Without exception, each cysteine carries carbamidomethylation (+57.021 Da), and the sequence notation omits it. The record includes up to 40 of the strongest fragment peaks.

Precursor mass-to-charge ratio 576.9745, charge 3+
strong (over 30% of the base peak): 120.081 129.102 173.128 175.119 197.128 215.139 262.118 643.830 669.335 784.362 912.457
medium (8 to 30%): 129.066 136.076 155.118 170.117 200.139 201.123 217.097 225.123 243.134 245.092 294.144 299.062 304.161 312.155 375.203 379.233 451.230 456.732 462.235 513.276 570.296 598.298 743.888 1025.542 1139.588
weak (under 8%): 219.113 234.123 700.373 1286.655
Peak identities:
imm F 120.081
int(IS-CO) 173.128
y1+ 175.119
int(IS) 201.123
a2+ 215.139
int(AF) 219.113
b2-H2O+ 225.123
int(FN-CO) 234.123
b2+ 243.134
int(FN) 262.118
y2+ 304.161
b3-H2O+ 312.155
int(IFN) 375.203
y3+ 451.230
y7++ 456.732
int(SIFN) 462.235
y8++ 513.276
y9++ 570.296
y4+ 598.298
y10++ 643.830
y5+ 669.335
y11++ 700.373
y12++ 743.888
y6+ 784.362
y7+ 912.457
y8+ 1025.542
y9+ 1139.588
y10+ 1286.655
Potential peptides:
1. EISIFNIKDAFFER (very high)
Monoisotopic mass: 1727.8883 Da | Matched intensity: 79% | Cleavages seen: 12 of 13

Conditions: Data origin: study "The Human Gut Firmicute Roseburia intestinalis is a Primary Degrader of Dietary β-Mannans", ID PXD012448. Origin (species): Roseburia intestinalis L1-82. The sample: strain: L1-82; genome: PRJNA30005; medium: YCFA with 0.5% acetylated galactoglucomannan; time: mid-exponential phase. Digestion: trypsin. Instrument: Q Exactive (fragmentation by HCD).